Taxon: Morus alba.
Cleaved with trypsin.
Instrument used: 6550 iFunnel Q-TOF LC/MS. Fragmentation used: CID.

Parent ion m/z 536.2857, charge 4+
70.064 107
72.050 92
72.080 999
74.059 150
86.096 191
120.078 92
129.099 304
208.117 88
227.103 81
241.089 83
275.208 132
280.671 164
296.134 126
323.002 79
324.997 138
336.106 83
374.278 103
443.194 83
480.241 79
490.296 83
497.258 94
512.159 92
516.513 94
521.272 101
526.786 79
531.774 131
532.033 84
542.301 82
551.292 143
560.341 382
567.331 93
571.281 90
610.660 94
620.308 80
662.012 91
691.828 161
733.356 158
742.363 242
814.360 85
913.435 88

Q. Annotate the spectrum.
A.
74.059 y1^2
275.208 y2
374.278 y3
560.341 y5
280.671 y5^2
551.292 y10^2
662.012 y17^3
296.134 b3
814.360 b7
913.435 b8
521.272 b9^2
691.828 b12^2
742.363 b13^2
733.356 b13-H2O^2
531.774 precursor-H2O^4
532.033 precursor-NH3^4
227.103 PE internal
70.064 imm P
72.080 imm V
86.096 imm L/I
120.078 imm F

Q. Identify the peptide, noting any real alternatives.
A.
1. GTHFEIEVKPEDTVADVKK 99%

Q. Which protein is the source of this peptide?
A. Putative DNA repair protein RAD23-4 (L484_008646, W9RXI7, Morus notabilis), residues 127 to 145; it is shared, with other genes numbering 1.

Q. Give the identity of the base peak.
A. Identity of m/z 72.080: imm V - the immonium ion of valine.

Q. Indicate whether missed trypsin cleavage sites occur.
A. Yes; the enzyme missed 1, after K18.

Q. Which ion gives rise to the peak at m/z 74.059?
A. m/z 74.059 = y1^2; the last residue (K), charge 2+.